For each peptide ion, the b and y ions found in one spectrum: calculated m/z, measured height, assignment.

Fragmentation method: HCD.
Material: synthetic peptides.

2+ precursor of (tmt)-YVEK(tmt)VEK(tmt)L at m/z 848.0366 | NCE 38
[393.234, 100] b1
[489.360, 70] y2
[489.805, 11] b4 2+
[492.302, 48] b2
[537.868, 40] y5 2+
[539.339, 8] b5 2+
[602.389, 13] y6 2+
[603.860, 21] b6 2+
[618.402, 57] y3
[621.345, 53] b3
[651.924, 37] y7 2+
[717.471, 47] y4
[782.489, 60] b7 2+
[978.602, 68] b4
[1074.729, 35] y5
[1077.671, 36] b5
[1203.771, 29] y6
[1206.714, 43] b6
[1302.840, 38] y7

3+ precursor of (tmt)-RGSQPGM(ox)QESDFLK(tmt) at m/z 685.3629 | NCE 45
[193.639, 3] b1 2+
[222.150, 3] b2 2+
[265.666, 8] b3 2+
[329.695, 26] b4 2+
[376.276, 100] y1
[378.222, 14] b5 2+
[386.271, 12] b1
[406.732, 49] b6 2+
[443.293, 4] b2
[480.250, 3] b7 2+
[489.360, 45] y2
[530.325, 29] b3
[636.428, 43] y3
[658.383, 38] b4
[751.455, 17] y4
[755.436, 3] b5
[812.458, 22] b6
[838.487, 22] y5
[967.530, 9] y6
[1095.588, 3] y7

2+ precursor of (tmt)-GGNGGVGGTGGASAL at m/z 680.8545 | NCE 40
[132.102, 15] y1
[203.139, 13] y2
[287.192, 5] b1
[344.213, 4] b2
[458.256, 14] b3
[515.278, 15] b4
[572.299, 100] b5
[671.367, 76] b6
[728.389, 43] b7
[785.410, 35] b8
[886.458, 13] b9
[943.479, 8] b10
[1000.501, 17] b11

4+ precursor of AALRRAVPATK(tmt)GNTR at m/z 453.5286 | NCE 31
[175.119, 3] y1
[284.688, 3] b5 2+
[320.206, 2] b6 2+
[358.547, 2] y8 3+
[369.740, 1] b7 2+
[402.748, 1] y5 2+
[447.231, 1] y4
[453.272, 4] y6 2+
[453.785, 100] b9 2+
[455.628, 2] b11 3+
[467.283, 1] y11 3+
[474.635, 1] b12 3+
[488.790, 4] y7 2+
[512.649, 4] b13 3+
[537.317, 22] y8 2+
[546.332, 2] b14 3+
[586.851, 2] y9 2+
[622.370, 4] y10 2+